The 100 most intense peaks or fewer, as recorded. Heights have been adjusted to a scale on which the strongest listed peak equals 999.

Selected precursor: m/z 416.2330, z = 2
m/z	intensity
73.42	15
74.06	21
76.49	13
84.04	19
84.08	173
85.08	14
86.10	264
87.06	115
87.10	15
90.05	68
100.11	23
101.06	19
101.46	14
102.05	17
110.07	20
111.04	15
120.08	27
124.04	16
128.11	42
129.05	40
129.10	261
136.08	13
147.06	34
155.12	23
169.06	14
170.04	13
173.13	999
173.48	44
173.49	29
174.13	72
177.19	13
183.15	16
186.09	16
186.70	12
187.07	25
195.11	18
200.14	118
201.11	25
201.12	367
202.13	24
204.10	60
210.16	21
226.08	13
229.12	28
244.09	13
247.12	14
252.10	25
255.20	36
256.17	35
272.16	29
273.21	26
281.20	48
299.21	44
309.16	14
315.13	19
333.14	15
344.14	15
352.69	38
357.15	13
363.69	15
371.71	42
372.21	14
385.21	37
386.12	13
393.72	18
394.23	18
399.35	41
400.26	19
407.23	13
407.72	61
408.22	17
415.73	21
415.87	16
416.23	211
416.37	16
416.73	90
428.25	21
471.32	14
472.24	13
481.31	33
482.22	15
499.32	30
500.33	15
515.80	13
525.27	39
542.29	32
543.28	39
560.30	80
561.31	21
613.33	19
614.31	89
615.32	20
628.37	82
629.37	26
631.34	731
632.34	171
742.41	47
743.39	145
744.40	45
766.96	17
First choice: SLAKVENA
Confidence: confident, 99%
Modifications: none; Elemental formula: C35H62N10O13; Bond coverage: 6 of 7; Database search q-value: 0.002; From protein: Translin-associated protein X (TSNAX, Q99598); Location: 249-256; Observed mass: 830.451 Da; Residues whose order the peaks leave open: S1-L2
Assigned peaks: a2 = 173.13 | y6 = 631.34 | b2 = 201.12 | immonium L/I = 86.10 | prec²⁺ = 416.23 | immonium K-NH3 = 84.08 | y6+i = 632.34 | internal AK = 200.14 | immonium N = 87.06 | prec²⁺+i = 416.73 | y6-NH3 = 614.31 | b6 = 628.37 | y5 = 560.30 | a2+i = 174.13 | y1 = 90.05 | prec-NH3²⁺ = 407.72 | y2 = 204.10 | b7 = 742.41 | internal AKV = 299.21 | b7²⁺ = 371.71 | y5-NH3 = 543.28 | b5-H2O = 481.31 | y5-H2O = 542.29 | b5 = 499.32 | b3 = 272.16 | internal VE = 229.12 | b6+i = 629.37 | y2-NH3 = 187.07 | b2+i = 202.13 | y5+i = 561.31 | internal AKVE = 428.25 | y6-NH3+i = 615.32 | y3-H2O = 315.13 | b4 = 400.26 | immonium E-H2O = 84.04 | y6-H2O = 613.33 | immonium E = 102.05 | prec-NH3²⁺+i = 408.22 | y2-H2O = 186.09 | y3 = 333.14 | b5+i = 500.33 | immonium L/I+i = 87.10 | immonium K-NH3+i = 85.08 | a5 = 471.32 | b7²⁺+i = 372.21 | prec-H2O²⁺ = 407.23 | internal EN = 244.09 | internal EN-H2O = 226.08

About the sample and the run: Sample organism: Homo sapiens. Experimental condition: run type: fraction series; strain: SK-N-MC expressing HLA-A*02:01; material: cells; health: Ewing sarcoma; treatment: interferon gamma; dose: 100 IU/mL; time: 24 h; extract: HLA class I peptides (bb7.2 immunoprecipitation); fraction: 9. These peptides were analyzed without prior protease digestion. Spectra were acquired by HCD fragmentation; the instrument was Orbitrap Fusion.